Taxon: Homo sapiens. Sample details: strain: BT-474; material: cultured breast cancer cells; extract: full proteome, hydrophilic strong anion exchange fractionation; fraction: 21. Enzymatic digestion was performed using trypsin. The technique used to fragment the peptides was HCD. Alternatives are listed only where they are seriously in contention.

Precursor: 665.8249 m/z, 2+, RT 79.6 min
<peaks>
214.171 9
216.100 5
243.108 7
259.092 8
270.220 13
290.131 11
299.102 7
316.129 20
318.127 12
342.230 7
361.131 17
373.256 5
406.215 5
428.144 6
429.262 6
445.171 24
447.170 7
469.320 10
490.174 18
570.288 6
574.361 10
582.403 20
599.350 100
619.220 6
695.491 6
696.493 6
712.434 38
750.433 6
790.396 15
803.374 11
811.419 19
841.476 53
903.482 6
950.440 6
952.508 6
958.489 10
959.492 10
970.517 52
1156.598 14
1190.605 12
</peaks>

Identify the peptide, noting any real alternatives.
(+43.01)-MWEELPEVVR (prob. 99%)

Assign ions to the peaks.
mz,ion
373.26,y3
599.35,y5
712.43,y6
841.48,y7
970.52,y8
1156.60,y9
361.13,b2
490.17,b3
619.22,b4
952.51,y8-H2O
570.29,y9-NH3++
259.09,internal EE
316.13,internal WE
445.17,internal WEE